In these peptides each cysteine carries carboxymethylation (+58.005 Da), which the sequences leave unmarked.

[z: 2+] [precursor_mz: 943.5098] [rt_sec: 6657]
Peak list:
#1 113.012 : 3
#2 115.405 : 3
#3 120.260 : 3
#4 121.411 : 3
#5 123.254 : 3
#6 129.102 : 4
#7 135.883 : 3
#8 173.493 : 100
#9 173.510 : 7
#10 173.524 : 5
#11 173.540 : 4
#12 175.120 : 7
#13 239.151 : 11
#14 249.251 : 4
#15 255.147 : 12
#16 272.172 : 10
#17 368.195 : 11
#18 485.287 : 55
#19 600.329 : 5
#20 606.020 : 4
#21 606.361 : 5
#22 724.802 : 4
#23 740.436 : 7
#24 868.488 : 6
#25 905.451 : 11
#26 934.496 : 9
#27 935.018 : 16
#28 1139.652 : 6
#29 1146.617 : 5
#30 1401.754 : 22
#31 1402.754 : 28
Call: VRELLEQISAFDNVPR
Match confidence: good
Formula: C83H136N24O26
Protein match: Cell growth-regulating nucleolar protein (LYAR, Q9NX58)
Protein's organism: Homo sapiens
Neutral mass: 1885.005 Da
Residues whose order the peaks leave open: V1-E6, S9-A10, F11-D12, N13-V14
Peak annotations:
- 175.120: y1+
- 239.151: b2-NH3+
- 255.147: y2-NH3+
- 272.172: y2+
- 368.195: b3-NH3+
- 485.287: y4+
- 740.436: b6+
- 868.488: b7+
- 905.451: y8+
- 934.496: p-H2O++
- 935.018: p-NH3++
- 1139.652: b10+
- 1146.617: y10+
- 1401.754: b12+
- 1402.754: b12+ isotope

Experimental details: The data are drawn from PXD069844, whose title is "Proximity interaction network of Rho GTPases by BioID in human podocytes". The sample originates from Homo sapiens. BioID proximity labelling in immortalized human podocytes with BirA-tagged RhoA, Rac1 and Cdc42 baits. Baits cover wild-type, nucleotide-free and constitutively active forms to map interactors of each nucleotide state. The sample: material: immortalized podocytes, streptavidin pulldown; treatment: BioID bait Cdc42; genotype: wild type. The enzyme used for digestion was trypsin. Data acquired on Orbitrap Fusion.